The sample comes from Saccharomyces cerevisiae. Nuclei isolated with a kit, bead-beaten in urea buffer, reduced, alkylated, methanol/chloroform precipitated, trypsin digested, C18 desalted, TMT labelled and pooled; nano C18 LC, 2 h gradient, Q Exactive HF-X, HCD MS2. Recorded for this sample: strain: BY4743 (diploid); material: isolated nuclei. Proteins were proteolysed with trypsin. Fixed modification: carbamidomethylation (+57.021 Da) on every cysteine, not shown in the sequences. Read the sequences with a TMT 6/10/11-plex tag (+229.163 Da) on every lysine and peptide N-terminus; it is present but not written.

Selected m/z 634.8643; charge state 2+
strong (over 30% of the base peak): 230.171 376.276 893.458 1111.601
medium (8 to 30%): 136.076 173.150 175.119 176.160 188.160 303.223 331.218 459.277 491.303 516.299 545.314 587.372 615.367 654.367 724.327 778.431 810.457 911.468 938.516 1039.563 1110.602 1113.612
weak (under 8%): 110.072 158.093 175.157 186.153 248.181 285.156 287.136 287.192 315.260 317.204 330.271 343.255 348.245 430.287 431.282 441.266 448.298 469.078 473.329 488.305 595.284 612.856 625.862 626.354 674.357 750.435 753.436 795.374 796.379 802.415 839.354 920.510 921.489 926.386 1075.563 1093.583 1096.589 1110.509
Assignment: TQGVYDK
ID confidence: confident, 99%
Not ruled out: none close
PTMs: only the fixed ones
Chemical formula: C51[13C]8H95N11[15N]2O17
Monoisotopic mass: 1267.7178 Da
Precursor mass error: -3.0 ppm
Bonds covered: 6 of 6
Measured neutral mass: 1267.714 Da
Residues whose order the peaks leave open: none
Annotation: immonium Y 136.08, whole tag 230.17, internal QGV 285.16, a(1) 303.22, b(1) 331.22, y(1) 376.28, a(2) 431.28, b(2)-H2O 441.27, b(2) 459.28, a(3) 488.31, y(2) 491.30, b(3) 516.30, a(4) 587.37, b(4) 615.37, parent-H2O²⁺ 625.86, parent-NH3²⁺ 626.35, y(3) 654.37, a(5) 750.44, y(4) 753.44, b(5) 778.43, y(5) 810.46, b(6) 893.46, y(6)-H2O 920.51, y(6)-NH3 921.49, y(6) 938.52